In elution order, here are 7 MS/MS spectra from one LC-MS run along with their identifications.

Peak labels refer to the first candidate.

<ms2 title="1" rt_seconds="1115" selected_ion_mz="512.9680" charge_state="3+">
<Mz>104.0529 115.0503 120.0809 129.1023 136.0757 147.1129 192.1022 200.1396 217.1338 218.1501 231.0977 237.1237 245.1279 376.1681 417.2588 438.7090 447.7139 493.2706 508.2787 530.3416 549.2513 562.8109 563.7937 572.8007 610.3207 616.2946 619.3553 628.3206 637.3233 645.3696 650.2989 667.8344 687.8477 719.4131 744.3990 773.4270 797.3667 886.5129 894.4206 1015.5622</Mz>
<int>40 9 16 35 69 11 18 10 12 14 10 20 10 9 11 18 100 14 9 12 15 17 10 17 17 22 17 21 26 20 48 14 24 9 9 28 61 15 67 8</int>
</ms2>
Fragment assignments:
y1	147.1129
y11++	562.8109
y12++	619.3553
y14++	719.4131
y1-H2O	129.1023
Putative IDs:
1. VSIIGSGGNINKLHK (90%)
Likely co-fragmented peptide: MPFTSDEAK, 2+, precursor 513.24. Ions: y2 218.1501, b3 376.1681, y5 549.2513, y6 650.2989, y7 797.3667, y8 894.4206

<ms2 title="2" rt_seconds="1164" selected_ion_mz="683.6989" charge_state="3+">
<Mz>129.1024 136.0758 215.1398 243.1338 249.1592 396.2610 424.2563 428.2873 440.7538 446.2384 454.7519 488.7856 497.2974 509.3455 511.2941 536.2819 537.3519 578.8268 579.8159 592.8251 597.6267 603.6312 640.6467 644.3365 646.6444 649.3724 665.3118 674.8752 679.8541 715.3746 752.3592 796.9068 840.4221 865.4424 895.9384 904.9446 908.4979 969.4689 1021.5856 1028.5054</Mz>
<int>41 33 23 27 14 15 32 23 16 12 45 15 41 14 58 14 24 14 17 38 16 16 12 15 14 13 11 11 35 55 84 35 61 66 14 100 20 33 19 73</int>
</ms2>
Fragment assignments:
y6	752.3592
y7	865.4424
y8	1028.5054
b8	908.4979
b8++	454.7519
b9	1021.5856
b9++	511.2941
b10++	592.8251
b11++	649.3724
y1-H2O	129.1024
y15-NH3++	895.9384
b8-NH3++	446.2384
imm. Y	136.0758
Putative IDs:
1. IKKHSENALYLSQNFEK (90%)

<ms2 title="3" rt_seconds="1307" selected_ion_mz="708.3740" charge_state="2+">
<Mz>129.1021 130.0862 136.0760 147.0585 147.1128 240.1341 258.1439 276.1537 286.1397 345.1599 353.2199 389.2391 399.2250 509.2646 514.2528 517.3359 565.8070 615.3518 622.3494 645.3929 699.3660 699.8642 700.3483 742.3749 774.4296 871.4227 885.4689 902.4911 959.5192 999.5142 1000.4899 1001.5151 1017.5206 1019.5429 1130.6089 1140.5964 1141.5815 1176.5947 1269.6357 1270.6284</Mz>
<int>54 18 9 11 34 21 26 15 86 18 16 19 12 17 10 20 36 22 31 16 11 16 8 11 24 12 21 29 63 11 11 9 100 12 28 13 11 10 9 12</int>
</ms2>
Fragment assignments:
y1	147.1128
y2	276.1537
y3	389.2391
y4	517.3359
y5	645.3929
y6	774.4296
y7	902.4911
y8	1017.5206
y8++	509.2646
y9	1130.6089
y9++	565.8070
y10++	622.3494
b3	286.1397
b4	399.2250
b5	514.2528
b10	1140.5964
b11	1269.6357
y1-H2O	129.1021
y1-NH3	130.0862
y7-NH3	885.4689
y8-H2O	999.5142
y8-NH3	1000.4899
a3	258.1439
parent-H2O++	699.3660
parent-NH3++	699.8642
b11 isotope	1270.6284
Putative IDs:
1. GDLLDQEQKLEK (99%)

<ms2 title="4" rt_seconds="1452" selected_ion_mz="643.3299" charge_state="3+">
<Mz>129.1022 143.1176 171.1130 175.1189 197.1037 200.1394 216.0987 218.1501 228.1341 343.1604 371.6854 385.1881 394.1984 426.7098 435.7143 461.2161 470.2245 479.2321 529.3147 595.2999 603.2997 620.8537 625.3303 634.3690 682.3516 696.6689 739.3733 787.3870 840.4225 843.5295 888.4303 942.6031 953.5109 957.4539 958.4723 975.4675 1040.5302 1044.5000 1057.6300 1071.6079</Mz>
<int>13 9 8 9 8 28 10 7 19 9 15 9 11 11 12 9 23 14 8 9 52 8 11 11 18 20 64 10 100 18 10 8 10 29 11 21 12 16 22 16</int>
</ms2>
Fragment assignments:
y1	175.1189
y5	625.3303
y6	682.3516
y7	739.3733
y8	840.4225
y9	953.5109
y10	1040.5302
b5	603.2997
b7	787.3870
b7++	394.1984
b8	888.4303
b9	975.4675
b11++	595.2999
b7-H2O++	385.1881
b8-H2O++	435.7143
b9-H2O	957.4539
b9-H2O++	479.2321
int. TGG	216.0987
Putative IDs:
1. RQGFNPSTSITGGSSIYR (99%)

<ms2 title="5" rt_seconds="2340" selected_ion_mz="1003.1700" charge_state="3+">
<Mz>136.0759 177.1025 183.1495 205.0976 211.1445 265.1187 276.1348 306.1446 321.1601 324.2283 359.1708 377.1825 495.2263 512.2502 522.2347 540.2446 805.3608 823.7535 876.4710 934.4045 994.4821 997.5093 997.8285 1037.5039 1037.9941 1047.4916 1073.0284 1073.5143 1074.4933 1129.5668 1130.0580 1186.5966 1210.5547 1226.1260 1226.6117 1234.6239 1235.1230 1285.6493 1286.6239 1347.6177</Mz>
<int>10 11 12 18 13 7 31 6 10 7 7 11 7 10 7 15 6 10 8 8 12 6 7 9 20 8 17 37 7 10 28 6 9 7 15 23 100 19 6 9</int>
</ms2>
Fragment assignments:
y2	321.1601
y6	805.3608
y7	934.4045
y8	1047.4916
y9	1210.5547
y10	1347.6177
y18++	1037.5039
y19++	1073.0284
y20++	1129.5668
y22++	1234.6239
b2	205.0976
b3	276.1348
b5	540.2446
y22-NH3++	1226.1260
b5-H2O	522.2347
a2	177.1025
a5	512.2502
int. PII	324.2283
imm. Y	136.0759
Putative IDs:
1. GFAYTPIIASGANANVLHYIENNQQC[+71.0371]K (85%)

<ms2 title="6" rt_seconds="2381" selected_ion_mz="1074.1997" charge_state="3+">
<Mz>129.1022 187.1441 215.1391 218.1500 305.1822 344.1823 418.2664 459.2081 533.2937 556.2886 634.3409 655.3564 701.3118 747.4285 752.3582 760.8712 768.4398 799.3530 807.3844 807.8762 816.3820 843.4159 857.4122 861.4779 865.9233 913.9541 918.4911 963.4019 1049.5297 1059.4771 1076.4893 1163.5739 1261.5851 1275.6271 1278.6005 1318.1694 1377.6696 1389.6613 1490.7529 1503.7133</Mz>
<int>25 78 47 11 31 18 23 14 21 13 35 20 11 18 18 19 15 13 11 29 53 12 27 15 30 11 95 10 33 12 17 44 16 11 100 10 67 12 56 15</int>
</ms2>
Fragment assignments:
y2	218.1500
y3	305.1822
y4	418.2664
y5	533.2937
y6	634.3409
y7	747.4285
y9	918.4911
y10	1049.5297
y11	1163.5739
y12	1278.6005
y13	1377.6696
y14	1490.7529
b2	215.1391
b3	344.1823
b4	459.2081
b6	701.3118
b8	963.4019
b9	1076.4893
b11	1275.6271
b12	1389.6613
b13	1503.7133
b13++	752.3582
b14++	816.3820
b15++	865.9233
y1-H2O	129.1022
y12-NH3	1261.5851
b14-H2O++	807.3844
b14-NH3++	807.8762
b15-NH3++	857.4122
b16-NH3++	913.9541
a2	187.1441
Putative IDs:
1. TLEDQNDFLKANNQVLVDNMGNLTDLSAK (99%)

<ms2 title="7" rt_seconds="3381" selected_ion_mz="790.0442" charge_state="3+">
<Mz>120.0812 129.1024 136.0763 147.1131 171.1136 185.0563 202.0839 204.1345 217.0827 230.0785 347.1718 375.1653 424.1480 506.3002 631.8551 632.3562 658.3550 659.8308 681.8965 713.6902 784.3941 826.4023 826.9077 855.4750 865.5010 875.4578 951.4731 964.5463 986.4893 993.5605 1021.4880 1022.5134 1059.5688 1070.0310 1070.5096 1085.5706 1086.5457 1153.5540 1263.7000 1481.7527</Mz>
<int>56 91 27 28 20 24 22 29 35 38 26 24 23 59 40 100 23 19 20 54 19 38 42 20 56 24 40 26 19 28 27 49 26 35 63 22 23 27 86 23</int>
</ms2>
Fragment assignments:
y1	147.1131
y2	204.1345
y8	951.4731
y9	1022.5134
y10	1153.5540
y15++	826.4023
y19++	1021.4880
y20++	1070.0310
b2	230.0785
y1-H2O	129.1024
b5-NH3	424.1480
a2	202.0839
int. PGGY	375.1653
imm. F	120.0812
imm. Y	136.0763
y15++ isotope	826.9077
Putative IDs:
1. DNPGGYLGIAEQMADEFLKDGK (90%)

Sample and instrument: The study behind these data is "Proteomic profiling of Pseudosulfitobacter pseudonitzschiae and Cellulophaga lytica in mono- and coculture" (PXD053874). Organisms in this study: Cellulophaga lytica and Pseudosulfitobacter pseudonitzschiae. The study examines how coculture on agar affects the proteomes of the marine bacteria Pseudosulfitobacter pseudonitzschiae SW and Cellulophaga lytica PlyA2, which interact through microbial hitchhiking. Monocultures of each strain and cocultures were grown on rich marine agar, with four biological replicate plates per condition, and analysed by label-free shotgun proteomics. Experimental condition: material: cells from agar colonies; medium: RMAR agar (1.2% agar). Digestion: trypsin. Run on Orbitrap Exploris 480, fragmented with HCD.